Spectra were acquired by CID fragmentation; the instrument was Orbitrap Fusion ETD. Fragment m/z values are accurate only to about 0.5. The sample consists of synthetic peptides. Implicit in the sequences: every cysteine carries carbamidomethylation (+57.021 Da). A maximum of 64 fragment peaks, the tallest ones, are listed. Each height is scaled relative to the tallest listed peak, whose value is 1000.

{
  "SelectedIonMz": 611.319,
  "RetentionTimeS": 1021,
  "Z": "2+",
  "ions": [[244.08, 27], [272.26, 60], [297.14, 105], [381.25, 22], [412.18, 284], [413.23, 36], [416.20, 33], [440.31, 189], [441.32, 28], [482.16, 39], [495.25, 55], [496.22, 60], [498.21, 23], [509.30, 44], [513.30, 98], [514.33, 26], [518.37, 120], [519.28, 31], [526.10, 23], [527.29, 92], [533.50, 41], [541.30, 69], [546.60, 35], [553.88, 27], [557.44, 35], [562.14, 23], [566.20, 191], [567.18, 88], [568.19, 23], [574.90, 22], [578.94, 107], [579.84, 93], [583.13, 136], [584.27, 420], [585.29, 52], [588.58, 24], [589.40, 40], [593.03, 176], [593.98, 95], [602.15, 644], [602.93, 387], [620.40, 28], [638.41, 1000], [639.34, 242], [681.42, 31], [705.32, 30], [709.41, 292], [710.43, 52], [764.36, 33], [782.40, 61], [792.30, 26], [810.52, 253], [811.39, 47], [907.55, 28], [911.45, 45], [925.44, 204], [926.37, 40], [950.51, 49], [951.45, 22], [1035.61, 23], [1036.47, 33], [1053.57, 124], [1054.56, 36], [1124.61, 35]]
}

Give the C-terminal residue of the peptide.
Residue: arginine (R).

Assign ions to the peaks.
272.26 (y2), 440.31 (y4), 541.30 (y5), 638.41 (y6), 709.41 (y7), 810.52 (y8), 925.44 (y9), 1053.57 (y10), 527.29 (y10(2+)), 1124.61 (y11), 297.14 (b3), 412.18 (b4), 513.30 (b5), 584.27 (b6), 681.42 (b7), 782.40 (b8), 950.51 (b10), 620.40 (y6-18), 907.55 (y9-18), 1035.61 (y10-18), 1036.47 (y10-17), 518.37 (y10-18(2+)), 495.25 (b5-18), 496.22 (b5-17), 566.20 (b6-18), 764.36 (b8-18), 602.15 (parent-18(2+)), 413.23 (b4+i), 441.32 (y4+i), 514.33 (b5+i), 567.18 (b6-18+i), 585.29 (b6+i), 639.34 (y6+i), 710.43 (y7+i), 811.39 (y8+i), 926.37 (y9+i), 951.45 (b10+i), 1054.56 (y10+i)

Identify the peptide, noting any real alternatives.
PAQDTAPTPAPR - confident, 99%

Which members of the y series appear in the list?
y2, y4, y5, y6, y7, y8, y9, y10 and y11.